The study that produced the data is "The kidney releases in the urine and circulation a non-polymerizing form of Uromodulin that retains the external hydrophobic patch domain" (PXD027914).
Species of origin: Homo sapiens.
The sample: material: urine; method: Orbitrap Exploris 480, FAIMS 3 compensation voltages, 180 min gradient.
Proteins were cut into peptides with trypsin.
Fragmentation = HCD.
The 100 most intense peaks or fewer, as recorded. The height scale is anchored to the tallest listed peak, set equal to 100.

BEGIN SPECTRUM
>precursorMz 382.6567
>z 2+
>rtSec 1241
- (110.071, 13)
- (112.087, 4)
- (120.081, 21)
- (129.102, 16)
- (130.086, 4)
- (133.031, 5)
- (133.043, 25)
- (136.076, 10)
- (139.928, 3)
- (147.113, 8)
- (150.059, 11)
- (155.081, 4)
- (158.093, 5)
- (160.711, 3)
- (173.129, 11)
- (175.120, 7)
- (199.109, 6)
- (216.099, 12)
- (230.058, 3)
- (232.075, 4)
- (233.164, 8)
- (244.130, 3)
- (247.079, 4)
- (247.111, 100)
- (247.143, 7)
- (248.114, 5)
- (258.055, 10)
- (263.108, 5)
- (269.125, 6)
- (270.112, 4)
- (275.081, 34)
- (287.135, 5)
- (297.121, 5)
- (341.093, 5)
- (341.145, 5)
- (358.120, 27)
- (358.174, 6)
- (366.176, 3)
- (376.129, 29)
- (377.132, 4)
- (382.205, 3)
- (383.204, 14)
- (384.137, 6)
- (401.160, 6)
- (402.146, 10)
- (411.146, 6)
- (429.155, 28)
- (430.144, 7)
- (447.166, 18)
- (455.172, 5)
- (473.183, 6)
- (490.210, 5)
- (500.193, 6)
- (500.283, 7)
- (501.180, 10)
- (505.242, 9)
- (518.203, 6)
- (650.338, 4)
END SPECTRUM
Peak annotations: 150.059 y1 +M, 247.111 y2 +P, 275.081 b2 +C[+57.0215]N, 376.129 b3 +T, 447.166 b4 +A, 518.203 b5 +A, 258.055 b2-17, 358.120 b3-18, 429.155 b4-18, 430.144 b4-17, 500.193 b5-18, 501.180 b5-17, 133.043 a1, 490.210 a5, 216.099 int NT, 244.130 int TAA, 269.125 int NTA-18, 287.135 int NTA, 358.174 int NTAA, 248.114 y2 isotope, 377.132 b3 isotope
Shortlist:
1) C[+57.0215]NTAAPM (prob. 0.95)
Monoisotopic mass: 763.2993 Da
Bonds covered: 5 of 6
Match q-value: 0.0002
Protein: Uromodulin (UMOD, P07911)